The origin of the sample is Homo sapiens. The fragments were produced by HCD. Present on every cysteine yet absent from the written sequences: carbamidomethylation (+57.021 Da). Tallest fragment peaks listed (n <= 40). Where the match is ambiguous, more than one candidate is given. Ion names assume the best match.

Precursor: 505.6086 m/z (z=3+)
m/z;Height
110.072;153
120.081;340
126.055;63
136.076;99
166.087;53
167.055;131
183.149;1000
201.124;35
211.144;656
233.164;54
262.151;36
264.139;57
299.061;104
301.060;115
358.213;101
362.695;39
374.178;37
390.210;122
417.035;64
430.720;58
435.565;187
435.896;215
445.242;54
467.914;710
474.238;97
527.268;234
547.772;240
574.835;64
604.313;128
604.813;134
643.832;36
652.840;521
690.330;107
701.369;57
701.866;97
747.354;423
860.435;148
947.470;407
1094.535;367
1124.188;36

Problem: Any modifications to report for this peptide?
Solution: No modifications to list.

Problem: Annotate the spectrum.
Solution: 262.151 -> y2 +SR, 390.210 -> y3 +Q, 527.268 -> y4 +H, 264.139 -> y4 2+, 690.330 -> y5 +Y, 747.354 -> y6 +G, 374.178 -> y6 2+, 860.435 -> y7 +L, 430.720 -> y7 2+, 947.470 -> y8 +S, 474.238 -> y8 2+, 1094.535 -> y9 +F, 547.772 -> y9 2+, 604.313 -> y10 2+ +L, 652.840 -> y11 2+ +P, 435.565 -> y11 3+, 701.369 -> y12 2+ +P, 467.914 -> y12 3+, 211.144 -> b2 +LP, 643.832 -> y11-H2O 2+, 183.149 -> a2, 201.124 -> internal-SL, 358.213 -> internal-PLF, 445.242 -> internal-PLFS, 110.072 -> imm. H, 120.081 -> imm. F, 136.076 -> imm. Y, 435.896 -> y11 3+ M+1, 604.813 -> y10 2+ M+1, 701.866 -> y12 2+ M+1

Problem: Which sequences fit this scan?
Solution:
#1 LPPLFSLGYHQSR: very high, 99%